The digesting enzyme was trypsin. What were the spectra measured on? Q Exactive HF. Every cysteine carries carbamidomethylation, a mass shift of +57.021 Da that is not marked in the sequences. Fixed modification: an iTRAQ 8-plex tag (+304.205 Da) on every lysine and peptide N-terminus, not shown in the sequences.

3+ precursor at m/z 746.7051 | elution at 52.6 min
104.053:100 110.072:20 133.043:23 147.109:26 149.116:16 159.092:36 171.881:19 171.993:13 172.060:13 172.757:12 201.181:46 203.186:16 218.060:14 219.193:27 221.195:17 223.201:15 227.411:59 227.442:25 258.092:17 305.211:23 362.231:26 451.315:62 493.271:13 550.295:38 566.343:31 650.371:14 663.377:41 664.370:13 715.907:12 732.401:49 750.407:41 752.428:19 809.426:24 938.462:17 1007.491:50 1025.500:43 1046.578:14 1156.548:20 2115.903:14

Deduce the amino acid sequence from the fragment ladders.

The precursor, m/z 746.7051 with charge state 3+, has neutral mass 2237.093 Da.

Series: y; read from: C-terminus; start: water plus a proton (19.018):
y1 451.315: +432.297 = K(+304.21)
y2 566.343: +115.028 = D
y3 752.428: +186.085 = W
Final y -> MH+: 1485.67 = a gap (residues unknown)

Starting from a proton (1.007), the b series reads from the N-terminus:
b1 362.231: +361.224 = G with the terminal +304.21
b2 493.271: +131.040 = M
b3 550.295: +57.024 = G
b4 663.377: +113.082 = L/I
b5 750.407: +87.030 = S
b7 938.462: +188.055 = a gap (could be G + M, in either order)
b8 1025.500: +87.038 = S
b9 1156.548: +131.048 = M

b 1156.548 plus y 752.428 differs from the neutral mass plus two protons by 330.13 = a gap (residues unknown)

Putting the steps together: GMGLS(188.055 Da)SM(330.13 Da)WDK. This is not a full sequence. Each L may be isoleucine.

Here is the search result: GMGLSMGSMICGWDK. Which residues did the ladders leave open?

The gap of 188.055 is MG, calculated 188.062.
The gap of 330.13 is IC[Carbamidomethyl]G, calculated 330.136.
Its calculated mass is 2237.093 Da, and the precursor gives 2237.093.

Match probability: 0.99
Ion assignments: immonium M 104.053, immonium C(cam) 133.043, immonium W 159.092, int CG 218.060, intact tag 305.211, b1 362.231, y1 451.315, b2 493.271, b3 550.295, y2 566.343, b4 663.377, b5-H2O 732.401, b5 750.407, y3 752.428, b7 938.462, b8-H2O 1007.491, b8 1025.500, b9 1156.548